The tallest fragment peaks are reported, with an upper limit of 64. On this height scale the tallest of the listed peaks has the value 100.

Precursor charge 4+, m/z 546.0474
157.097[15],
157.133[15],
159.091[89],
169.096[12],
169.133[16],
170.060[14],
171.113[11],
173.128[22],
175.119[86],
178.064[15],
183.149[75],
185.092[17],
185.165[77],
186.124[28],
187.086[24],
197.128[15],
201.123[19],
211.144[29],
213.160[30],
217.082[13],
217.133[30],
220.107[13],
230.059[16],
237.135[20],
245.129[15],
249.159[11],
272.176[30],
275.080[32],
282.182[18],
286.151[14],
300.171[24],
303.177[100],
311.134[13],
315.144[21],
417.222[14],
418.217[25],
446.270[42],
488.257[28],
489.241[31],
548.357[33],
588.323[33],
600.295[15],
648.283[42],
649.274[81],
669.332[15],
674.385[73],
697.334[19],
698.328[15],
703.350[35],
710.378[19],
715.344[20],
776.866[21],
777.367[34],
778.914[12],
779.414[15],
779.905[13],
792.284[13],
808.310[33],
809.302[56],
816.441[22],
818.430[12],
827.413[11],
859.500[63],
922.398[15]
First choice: FPIAPVHSEGSTVGKEVSALR
Probability correct: 0.90
PTMs: none
Elemental formula: C97H157N27O30
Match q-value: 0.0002
From protein: Uncharacterized protein (RRG08_017887, A0AAE0XQD7)
Residues: 544-564
Residues the ladder does not order: F1-P2, I3-V6, S8-V13, G14-K15, E16-V17, S18-L20
Assigned peaks: 175.119 is y1, 446.270 is y4, 674.385 is y6, 859.500 is y8, 710.378 is y14^2, 778.914 is y15^2, 245.129 is b2, 217.133 is a2, 779.414 is y15^2 isotope

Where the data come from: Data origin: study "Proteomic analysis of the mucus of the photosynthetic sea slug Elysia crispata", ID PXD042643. Origin (species): Elysia crispata. Recorded for this sample: material: mucus; time: adult. Proteins were digested with trypsin. The spectra come from Q Exactive, and fragmentation was by HCD.